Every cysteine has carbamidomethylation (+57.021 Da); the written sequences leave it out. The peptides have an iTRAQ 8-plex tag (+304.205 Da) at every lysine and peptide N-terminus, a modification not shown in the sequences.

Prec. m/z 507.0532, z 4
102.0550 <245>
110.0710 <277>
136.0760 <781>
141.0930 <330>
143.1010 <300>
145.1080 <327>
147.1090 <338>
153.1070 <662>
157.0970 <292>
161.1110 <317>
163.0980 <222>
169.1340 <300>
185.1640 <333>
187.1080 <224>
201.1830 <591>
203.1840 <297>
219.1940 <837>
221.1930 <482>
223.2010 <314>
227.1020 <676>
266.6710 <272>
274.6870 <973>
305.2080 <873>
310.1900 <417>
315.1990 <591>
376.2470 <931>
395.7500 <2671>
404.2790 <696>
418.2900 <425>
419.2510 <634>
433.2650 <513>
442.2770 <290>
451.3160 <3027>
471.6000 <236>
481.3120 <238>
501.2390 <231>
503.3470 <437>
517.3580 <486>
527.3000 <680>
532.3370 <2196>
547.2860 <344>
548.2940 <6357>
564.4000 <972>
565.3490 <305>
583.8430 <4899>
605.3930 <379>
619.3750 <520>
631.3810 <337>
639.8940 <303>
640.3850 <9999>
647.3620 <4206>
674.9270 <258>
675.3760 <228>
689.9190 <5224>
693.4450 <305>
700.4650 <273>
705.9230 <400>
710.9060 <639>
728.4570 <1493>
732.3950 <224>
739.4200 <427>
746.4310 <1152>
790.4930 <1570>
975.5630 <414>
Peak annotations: 451.3160: y1 +K | 274.6870: y2++ +P | 605.3930: y3 +G | 527.3000: y6++ +RYE | 583.8430: y7++ +I | 640.3850: y8++ +I | 689.9190: y9++ +V | 376.2470: b1 +A | 433.2650: b2 +G | 548.2940: b3 +D | 647.3620: b4 +V | 746.4310: b5 +V | 710.9060: b10++ | 739.4200: b11++ +G | 631.3810: y8-H2O++ | 102.0550: E immonium | 136.0760: Y immonium
Possible peptides:
#1 AGDVVIIRYEGPK (confidence 99%)
Precursor mass error: -2.1 ppm; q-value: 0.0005; Source protein: dihydroxy-acid dehydratase (PHATRDRAFT_20547, B7G0B2); Organism: Phaeodactylum tricornutum; Stretches of unproven order: R8-E10

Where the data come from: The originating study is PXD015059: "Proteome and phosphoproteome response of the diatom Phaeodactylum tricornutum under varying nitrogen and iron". Origin (species): Phaeodactylum tricornutum. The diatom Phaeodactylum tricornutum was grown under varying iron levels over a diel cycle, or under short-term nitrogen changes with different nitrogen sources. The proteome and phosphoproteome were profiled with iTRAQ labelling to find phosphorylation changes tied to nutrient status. Cleaved with trypsin. Mass spectrometer used: LTQ Orbitrap Velos.